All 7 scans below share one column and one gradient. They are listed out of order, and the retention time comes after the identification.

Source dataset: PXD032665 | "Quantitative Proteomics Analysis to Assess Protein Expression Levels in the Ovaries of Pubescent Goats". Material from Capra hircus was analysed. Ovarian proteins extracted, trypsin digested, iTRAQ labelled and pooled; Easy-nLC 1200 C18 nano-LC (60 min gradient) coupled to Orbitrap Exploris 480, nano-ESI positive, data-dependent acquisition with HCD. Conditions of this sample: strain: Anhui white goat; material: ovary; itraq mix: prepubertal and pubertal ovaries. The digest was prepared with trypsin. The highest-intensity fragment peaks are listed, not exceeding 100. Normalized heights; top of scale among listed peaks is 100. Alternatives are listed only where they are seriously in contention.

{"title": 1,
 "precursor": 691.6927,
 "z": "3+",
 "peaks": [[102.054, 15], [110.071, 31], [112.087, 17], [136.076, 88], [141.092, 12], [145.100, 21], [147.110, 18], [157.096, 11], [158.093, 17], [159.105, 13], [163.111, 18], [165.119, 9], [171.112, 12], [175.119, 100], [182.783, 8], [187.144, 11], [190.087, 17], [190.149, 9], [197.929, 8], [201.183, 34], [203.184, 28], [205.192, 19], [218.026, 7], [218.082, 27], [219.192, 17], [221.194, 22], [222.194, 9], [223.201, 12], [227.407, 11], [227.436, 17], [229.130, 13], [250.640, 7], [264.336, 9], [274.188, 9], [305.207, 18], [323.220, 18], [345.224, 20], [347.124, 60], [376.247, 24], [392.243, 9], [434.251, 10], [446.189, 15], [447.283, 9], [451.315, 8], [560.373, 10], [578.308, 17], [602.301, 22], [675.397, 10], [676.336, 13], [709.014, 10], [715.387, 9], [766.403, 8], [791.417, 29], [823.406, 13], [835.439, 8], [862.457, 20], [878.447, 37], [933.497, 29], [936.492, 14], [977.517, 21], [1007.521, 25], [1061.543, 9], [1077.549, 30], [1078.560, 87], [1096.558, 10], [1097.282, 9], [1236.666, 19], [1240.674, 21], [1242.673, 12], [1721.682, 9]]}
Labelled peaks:
m/z 175.12: y1 +R
m/z 602.30: y5
m/z 715.39: y6 +I
m/z 878.45: y7 +Y
m/z 977.52: y8 +V
m/z 392.24: b1 +[iTRAQ8plex]-S
m/z 578.31: b3 +GE
m/z 791.42: b6 +VGG
m/z 862.46: b7 +A
m/z 933.50: b8 +A
m/z 1096.56: b9 +Y
m/z 158.09: y1-NH3
m/z 102.05: imm(E)
m/z 112.09: imm(R-NH3)
m/z 136.08: imm(Y)
Sequence: [iTRAQ8plex]-SGEVGGAAYVYINQQGR 0.99
Likely co-fragmented peptide: [iTRAQ8plex]-AALFVSNNSR (2+), giving b3 560.37, y6 676.34, y7 823.41, y8 936.49, y9 1007.52
Recorded at 38.8 min

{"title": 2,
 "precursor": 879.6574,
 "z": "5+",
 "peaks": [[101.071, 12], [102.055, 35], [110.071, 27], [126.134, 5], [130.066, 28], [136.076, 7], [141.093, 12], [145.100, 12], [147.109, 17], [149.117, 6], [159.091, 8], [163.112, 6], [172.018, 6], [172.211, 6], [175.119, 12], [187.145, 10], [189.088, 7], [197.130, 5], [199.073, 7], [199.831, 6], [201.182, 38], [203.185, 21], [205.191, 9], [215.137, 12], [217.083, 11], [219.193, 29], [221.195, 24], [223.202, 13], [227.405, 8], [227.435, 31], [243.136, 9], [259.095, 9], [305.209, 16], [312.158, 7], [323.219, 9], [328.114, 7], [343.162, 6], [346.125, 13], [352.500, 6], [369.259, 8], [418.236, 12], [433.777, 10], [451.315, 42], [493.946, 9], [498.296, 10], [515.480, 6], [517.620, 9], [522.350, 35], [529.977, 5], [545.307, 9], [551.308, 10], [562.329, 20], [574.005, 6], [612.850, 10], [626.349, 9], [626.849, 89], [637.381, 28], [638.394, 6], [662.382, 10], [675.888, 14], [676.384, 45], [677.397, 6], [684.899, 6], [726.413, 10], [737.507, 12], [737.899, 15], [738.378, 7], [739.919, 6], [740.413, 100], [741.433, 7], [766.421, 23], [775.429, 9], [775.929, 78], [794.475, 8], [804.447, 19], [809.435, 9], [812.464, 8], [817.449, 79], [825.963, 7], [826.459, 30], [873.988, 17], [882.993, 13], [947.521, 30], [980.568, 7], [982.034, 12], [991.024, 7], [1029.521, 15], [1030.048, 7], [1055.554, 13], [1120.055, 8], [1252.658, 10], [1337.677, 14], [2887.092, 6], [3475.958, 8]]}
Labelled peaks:
m/z 451.32: y1 +K[iTRAQ8plex]
m/z 522.35: y2 +A
m/z 737.51: b1 +[iTRAQ8plex]-K[iTRAQ8plex]
m/z 369.26: b1²⁺
m/z 433.78: b2²⁺ +E
m/z 498.30: b3²⁺ +E
m/z 562.33: b4²⁺ +Q
m/z 626.85: b5²⁺ +E
m/z 676.38: b6²⁺ +V
m/z 740.41: b7²⁺ +Q
m/z 775.93: b8²⁺ +A
m/z 826.46: b9²⁺ +T
m/z 882.99: b10²⁺ +L
m/z 947.52: b11²⁺ +E
m/z 991.02: b12²⁺ +S
m/z 1055.55: b13²⁺ +E
m/z 817.45: b9-H2O²⁺
m/z 873.99: b10-H2O²⁺
m/z 982.03: b12-H2O²⁺
m/z 215.14: int(TL)
m/z 343.16: int(DLN)
m/z 101.07: imm(Q)
m/z 102.06: imm(E)
m/z 110.07: imm(H)
m/z 159.09: imm(W)
m/z 305.21: intact tag
Sequence: [iTRAQ8plex]-K[iTRAQ8plex]EEQEVQATLESEEVDLNAGLHGNWTLENAK[iTRAQ8plex] 0.99
Recorded at 53.5 min

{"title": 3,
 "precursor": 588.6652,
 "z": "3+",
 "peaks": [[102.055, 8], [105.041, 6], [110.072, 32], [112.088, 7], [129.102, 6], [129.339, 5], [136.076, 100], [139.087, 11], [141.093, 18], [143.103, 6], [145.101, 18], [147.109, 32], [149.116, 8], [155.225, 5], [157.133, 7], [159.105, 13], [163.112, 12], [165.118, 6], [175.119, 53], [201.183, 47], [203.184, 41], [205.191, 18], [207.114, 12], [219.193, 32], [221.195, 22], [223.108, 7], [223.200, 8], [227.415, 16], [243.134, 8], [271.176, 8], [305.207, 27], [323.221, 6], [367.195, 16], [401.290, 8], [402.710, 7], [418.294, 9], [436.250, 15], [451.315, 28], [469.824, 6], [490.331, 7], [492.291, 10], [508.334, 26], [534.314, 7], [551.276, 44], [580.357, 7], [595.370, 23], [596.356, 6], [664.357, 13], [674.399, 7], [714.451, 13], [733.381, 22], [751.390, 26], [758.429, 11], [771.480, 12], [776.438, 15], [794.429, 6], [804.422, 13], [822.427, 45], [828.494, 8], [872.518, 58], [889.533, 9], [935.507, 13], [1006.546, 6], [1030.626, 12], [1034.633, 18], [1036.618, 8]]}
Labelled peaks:
m/z 451.32: y1 +K[iTRAQ8plex]
m/z 508.33: y2 +G
m/z 595.37: y3 +S
m/z 758.43: y4 +Y
m/z 436.25: b1 +[iTRAQ8plex]-M
m/z 551.28: b2 +D
m/z 664.36: b3 +L
m/z 751.39: b4 +S
m/z 822.43: b5 +A
m/z 935.51: b6 +L
m/z 1006.55: b7 +A
m/z 733.38: b4-H2O
m/z 804.42: b5-H2O
m/z 794.43: a5
m/z 136.08: imm(Y)
m/z 305.21: intact tag
Sequence: [iTRAQ8plex]-MDLSALAYSGK[iTRAQ8plex] 0.99
Recorded at 45.3 min

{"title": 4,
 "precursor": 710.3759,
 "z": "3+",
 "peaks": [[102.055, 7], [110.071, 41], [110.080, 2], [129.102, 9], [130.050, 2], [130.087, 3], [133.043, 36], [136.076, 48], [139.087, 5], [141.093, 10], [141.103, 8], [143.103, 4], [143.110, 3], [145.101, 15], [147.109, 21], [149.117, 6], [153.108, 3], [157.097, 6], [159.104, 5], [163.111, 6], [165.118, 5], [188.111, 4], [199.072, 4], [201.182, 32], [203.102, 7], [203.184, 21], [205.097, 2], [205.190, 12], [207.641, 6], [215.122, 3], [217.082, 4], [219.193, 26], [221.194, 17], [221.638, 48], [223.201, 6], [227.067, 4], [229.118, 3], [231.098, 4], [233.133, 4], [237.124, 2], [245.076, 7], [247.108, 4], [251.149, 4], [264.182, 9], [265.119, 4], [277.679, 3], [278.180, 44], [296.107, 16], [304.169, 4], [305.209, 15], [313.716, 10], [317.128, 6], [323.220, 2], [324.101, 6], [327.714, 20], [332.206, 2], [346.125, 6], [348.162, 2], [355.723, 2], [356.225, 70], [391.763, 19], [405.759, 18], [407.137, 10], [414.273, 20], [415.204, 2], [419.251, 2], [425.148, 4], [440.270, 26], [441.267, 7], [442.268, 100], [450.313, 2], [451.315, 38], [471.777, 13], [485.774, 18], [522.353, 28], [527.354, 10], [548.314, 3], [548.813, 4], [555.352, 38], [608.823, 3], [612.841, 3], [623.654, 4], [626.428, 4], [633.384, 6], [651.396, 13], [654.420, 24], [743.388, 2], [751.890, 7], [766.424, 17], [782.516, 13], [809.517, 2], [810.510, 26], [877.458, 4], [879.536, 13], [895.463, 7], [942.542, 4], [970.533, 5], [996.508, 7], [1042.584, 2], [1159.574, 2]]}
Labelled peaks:
m/z 451.32: y1 +K[iTRAQ8plex]
m/z 522.35: y2 +A
m/z 651.40: y3 +E
m/z 766.42: y4 +D
m/z 895.46: y5 +E
m/z 996.51: y6 +T
m/z 1159.57: y7 +Y
m/z 442.27: b1 +[iTRAQ8plex]-H
m/z 221.64: b1²⁺
m/z 555.35: b2 +L
m/z 278.18: b2²⁺
m/z 654.42: b3 +V
m/z 327.71: b3²⁺
m/z 356.23: b4²⁺ +G
m/z 810.51: b5 +V
m/z 405.76: b5²⁺
m/z 970.53: b6 +C[Carbamidomethyl]
m/z 485.77: b6²⁺
m/z 633.38: y3-H2O
m/z 877.46: y5-H2O
m/z 608.82: b8-H2O²⁺
m/z 414.27: a1
m/z 527.35: a2
m/z 626.43: a3
m/z 782.52: a5
m/z 942.54: a6
m/z 129.10: int(VG-CO)
m/z 157.10: int(VG)
m/z 203.10: int(TE-CO)
m/z 217.08: int(ED-CO)
m/z 227.07: int(ED-H2O)
m/z 231.10: int(TE)
m/z 237.12: int(YT-CO)
m/z 245.08: int(ED)
m/z 247.11: int(YT-H2O)
m/z 265.12: int(YT)
m/z 296.11: int(C[Carbamidomethyl]Y-CO)
m/z 317.13: int(GVC[Carbamidomethyl])
m/z 324.10: int(C[Carbamidomethyl]Y)
m/z 346.13: int(TED)
m/z 407.14: int(C[Carbamidomethyl]YT-H2O)
m/z 425.15: int(C[Carbamidomethyl]YT)
m/z 102.06: imm(E)
m/z 110.07: imm(H)
m/z 133.04: imm(C(cam))
m/z 136.08: imm(Y)
m/z 305.21: intact tag
Sequence: [iTRAQ8plex]-HLVGVC[Carbamidomethyl]YTEDEAK[iTRAQ8plex] 0.99
Recorded at 32.4 min

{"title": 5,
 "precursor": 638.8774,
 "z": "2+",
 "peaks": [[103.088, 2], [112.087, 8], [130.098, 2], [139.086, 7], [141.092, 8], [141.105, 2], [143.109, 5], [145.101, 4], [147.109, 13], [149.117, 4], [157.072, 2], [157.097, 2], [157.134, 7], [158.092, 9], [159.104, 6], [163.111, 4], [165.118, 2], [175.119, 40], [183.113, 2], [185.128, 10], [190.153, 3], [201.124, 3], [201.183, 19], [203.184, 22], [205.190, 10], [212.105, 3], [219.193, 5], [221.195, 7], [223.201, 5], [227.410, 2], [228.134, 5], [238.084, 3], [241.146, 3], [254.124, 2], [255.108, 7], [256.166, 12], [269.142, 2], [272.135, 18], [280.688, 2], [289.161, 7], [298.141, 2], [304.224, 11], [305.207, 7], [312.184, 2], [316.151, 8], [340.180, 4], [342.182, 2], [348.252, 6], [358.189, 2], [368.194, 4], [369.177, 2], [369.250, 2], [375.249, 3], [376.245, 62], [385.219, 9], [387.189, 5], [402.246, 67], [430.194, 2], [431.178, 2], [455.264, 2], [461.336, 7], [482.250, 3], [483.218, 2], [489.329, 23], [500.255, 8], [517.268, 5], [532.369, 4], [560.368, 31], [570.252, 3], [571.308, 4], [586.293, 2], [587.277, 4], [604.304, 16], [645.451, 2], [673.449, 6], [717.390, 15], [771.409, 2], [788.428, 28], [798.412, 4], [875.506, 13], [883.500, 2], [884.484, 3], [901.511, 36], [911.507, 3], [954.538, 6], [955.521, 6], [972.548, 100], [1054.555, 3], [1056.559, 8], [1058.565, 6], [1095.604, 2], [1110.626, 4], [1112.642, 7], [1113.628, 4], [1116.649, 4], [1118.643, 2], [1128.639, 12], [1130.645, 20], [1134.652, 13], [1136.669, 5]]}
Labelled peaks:
m/z 175.12: y1 +R
m/z 289.16: y2 +N
m/z 402.25: y3 +L
m/z 517.27: y4 +D
m/z 604.30: y5 +S
m/z 717.39: y6 +I
m/z 788.43: y7 +A
m/z 901.51: y8 +L
m/z 376.25: b1 +[iTRAQ8plex]-A
m/z 489.33: b2 +L
m/z 560.37: b3 +A
m/z 673.45: b4 +I
m/z 875.51: b6 +SD
m/z 158.09: y1-NH3
m/z 272.14: y2-NH3
m/z 385.22: y3-NH3
m/z 500.26: y4-NH3
m/z 586.29: y5-H2O
m/z 587.28: y5-NH3
m/z 771.41: y7-NH3
m/z 883.50: y8-H2O
m/z 884.48: y8-NH3
m/z 348.25: a1
m/z 461.34: a2
m/z 532.37: a3
m/z 157.13: int(LA-CO)
m/z 183.11: int(IS-H2O)
m/z 185.13: int(LA)
m/z 201.12: int(IS)
m/z 228.13: int(LN)
m/z 298.14: int(ISD-H2O)
m/z 316.15: int(ISD)
m/z 387.19: int(AISD)
m/z 430.19: int(SDLN)
m/z 112.09: imm(R-NH3)
Sequence: [iTRAQ8plex]-ALAISDLNR 0.99
Recorded at 39.6 min

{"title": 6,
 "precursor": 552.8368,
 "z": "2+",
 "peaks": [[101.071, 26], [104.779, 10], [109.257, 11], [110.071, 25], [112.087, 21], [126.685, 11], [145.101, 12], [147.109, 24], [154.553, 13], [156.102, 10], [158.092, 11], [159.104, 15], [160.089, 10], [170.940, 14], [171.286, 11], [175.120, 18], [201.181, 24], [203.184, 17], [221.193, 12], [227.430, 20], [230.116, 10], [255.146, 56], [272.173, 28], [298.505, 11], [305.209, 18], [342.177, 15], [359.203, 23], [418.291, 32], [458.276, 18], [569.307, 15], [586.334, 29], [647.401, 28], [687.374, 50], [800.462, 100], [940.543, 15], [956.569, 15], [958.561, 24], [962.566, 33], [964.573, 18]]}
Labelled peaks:
m/z 175.12: y1 +R
m/z 272.17: y2 +P
m/z 359.20: y3 +S
m/z 458.28: y4 +V
m/z 586.33: y5 +Q
m/z 687.37: y6 +T
m/z 418.29: b1 +[iTRAQ8plex]-L
m/z 647.40: b3 +TQ
m/z 158.09: y1-NH3
m/z 255.15: y2-NH3
m/z 342.18: y3-NH3
m/z 569.31: y5-NH3
m/z 101.07: imm(Q)
m/z 112.09: imm(R-NH3)
Sequence: [iTRAQ8plex]-LTQVSPR 0.99
Recorded at 29.0 min

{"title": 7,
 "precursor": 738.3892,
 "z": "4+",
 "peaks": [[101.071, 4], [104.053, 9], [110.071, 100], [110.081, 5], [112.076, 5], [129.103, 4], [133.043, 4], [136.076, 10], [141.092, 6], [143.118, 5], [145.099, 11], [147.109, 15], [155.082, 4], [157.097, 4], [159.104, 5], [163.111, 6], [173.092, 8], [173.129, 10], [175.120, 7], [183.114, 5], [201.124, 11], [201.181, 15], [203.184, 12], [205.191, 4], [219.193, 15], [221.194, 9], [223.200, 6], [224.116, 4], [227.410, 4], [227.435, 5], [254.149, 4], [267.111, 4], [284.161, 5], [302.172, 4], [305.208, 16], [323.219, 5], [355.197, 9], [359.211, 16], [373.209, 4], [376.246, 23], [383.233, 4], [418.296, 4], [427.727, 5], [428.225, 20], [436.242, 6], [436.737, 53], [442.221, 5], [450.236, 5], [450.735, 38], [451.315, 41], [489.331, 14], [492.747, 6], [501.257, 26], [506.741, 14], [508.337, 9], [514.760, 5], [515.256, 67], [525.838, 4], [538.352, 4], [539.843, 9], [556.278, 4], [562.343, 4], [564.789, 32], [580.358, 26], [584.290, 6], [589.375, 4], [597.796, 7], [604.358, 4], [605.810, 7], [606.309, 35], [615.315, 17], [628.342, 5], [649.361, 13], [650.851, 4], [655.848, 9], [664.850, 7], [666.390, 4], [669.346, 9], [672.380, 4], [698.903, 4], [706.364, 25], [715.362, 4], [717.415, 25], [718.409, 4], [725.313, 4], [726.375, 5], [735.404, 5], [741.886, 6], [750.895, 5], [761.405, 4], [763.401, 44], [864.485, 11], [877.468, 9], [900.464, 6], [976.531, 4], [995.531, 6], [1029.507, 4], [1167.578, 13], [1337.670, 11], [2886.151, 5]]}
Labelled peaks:
m/z 451.32: y1 +K[iTRAQ8plex]
m/z 580.36: y2 +E
m/z 717.42: y3 +H
m/z 359.21: y3²⁺
m/z 864.49: y4 +F
m/z 995.53: y5 +M
m/z 1167.58: y7 +GD
m/z 584.29: y7²⁺
m/z 1337.67: y9 +GI
m/z 669.35: y9²⁺
m/z 761.41: y11²⁺ +AI
m/z 376.25: b1 +[iTRAQ8plex]-A
m/z 489.33: b2 +L
m/z 649.36: b3 +C[Carbamidomethyl]
m/z 763.40: b4 +N
m/z 900.46: b5 +H
m/z 450.74: b5²⁺
m/z 1029.51: b6 +E
m/z 515.26: b6²⁺
m/z 564.79: b7²⁺ +V
m/z 615.32: b8²⁺ +T
m/z 664.85: b9²⁺ +V
m/z 715.36: b10²⁺ +T
m/z 750.90: b11²⁺ +A
m/z 562.34: y2-H2O
m/z 442.22: b5-NH3²⁺
m/z 506.74: b6-NH3²⁺
m/z 556.28: b7-NH3²⁺
m/z 606.31: b8-H2O²⁺
m/z 655.85: b9-H2O²⁺
m/z 706.36: b10-H2O²⁺
m/z 741.89: b11-H2O²⁺
m/z 155.08: int(TA-H2O)
m/z 173.09: int(TA)
m/z 173.13: int(VT-CO)
m/z 183.11: int(VT-H2O)
m/z 201.12: int(VT)
m/z 284.16: int(TVT-H2O)
m/z 302.17: int(TVT)
m/z 373.21: int(TVTA)
m/z 104.05: imm(M)
m/z 110.07: imm(H)
m/z 133.04: imm(C(cam))
Sequence: [iTRAQ8plex]-ALC[Carbamidomethyl]NHEVTVTAIGIGDMFHEK[iTRAQ8plex] 0.99
Recorded at 49.0 min